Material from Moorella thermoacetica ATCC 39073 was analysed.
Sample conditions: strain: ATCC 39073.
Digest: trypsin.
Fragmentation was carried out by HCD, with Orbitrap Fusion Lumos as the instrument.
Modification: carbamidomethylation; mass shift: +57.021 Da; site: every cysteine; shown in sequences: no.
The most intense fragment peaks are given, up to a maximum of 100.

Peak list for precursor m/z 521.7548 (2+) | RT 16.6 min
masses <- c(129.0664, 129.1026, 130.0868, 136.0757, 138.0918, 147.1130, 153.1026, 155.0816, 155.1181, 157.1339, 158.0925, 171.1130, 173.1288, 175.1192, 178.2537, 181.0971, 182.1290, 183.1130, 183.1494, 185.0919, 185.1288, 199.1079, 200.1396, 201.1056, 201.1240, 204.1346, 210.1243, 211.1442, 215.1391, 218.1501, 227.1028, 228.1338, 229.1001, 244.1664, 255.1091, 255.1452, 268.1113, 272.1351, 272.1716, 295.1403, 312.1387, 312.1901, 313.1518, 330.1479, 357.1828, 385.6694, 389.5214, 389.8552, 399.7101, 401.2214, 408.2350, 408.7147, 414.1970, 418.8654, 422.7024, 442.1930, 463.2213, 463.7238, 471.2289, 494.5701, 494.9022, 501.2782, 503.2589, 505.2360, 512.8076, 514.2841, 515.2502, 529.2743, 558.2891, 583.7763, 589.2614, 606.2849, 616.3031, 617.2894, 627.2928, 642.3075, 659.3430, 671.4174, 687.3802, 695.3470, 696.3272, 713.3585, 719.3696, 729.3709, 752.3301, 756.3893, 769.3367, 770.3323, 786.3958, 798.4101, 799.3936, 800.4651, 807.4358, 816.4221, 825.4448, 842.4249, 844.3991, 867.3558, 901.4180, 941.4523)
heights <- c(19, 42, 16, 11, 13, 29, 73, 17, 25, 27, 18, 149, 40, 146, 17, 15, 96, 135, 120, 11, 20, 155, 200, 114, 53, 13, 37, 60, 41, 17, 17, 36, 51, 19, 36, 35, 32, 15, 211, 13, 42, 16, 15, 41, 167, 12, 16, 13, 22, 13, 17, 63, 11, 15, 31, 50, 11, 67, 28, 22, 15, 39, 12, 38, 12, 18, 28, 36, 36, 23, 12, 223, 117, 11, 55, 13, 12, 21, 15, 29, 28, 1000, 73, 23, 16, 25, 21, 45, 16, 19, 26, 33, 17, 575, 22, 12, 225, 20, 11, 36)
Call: TPMPSQEPR
Est. probability: 0.99
Competing matches: none in contention
PTMs: none
Formula: C43H71N13O15S
Precursor neutral mass: 1041.495 Da
Residues the ladder does not order: Q6-E7
Fragment ions: {"y1-NH3": 158.09, "a2": 171.11, "y1": 175.12, "b2-H2O": 181.10, "int(PS)": 185.09, "b2": 199.11, "int(PM-CO)": 201.11, "int(EP)": 227.10, "int(PM)": 229.10, "y2-NH3": 255.15, "y2": 272.17, "int(PSQ-H2O)": 295.14, "b3-H2O": 312.14, "int(PSQ)": 313.15, "b3": 330.15, "y6(2+)": 357.18, "y7(2+)": 422.70, "int(PSQE)": 442.19, "y8(2+)": 471.23, "y4": 529.27, "y5": 616.30, "y6-H2O": 695.35, "y6-NH3": 696.33, "y6": 713.36, "y7": 844.40, "y8": 941.45}
Probable co-eluting peptide: QVPITSQDR [z=2] - b2 228.13, y4 505.24, y5 606.28, y6 719.37, y7 816.42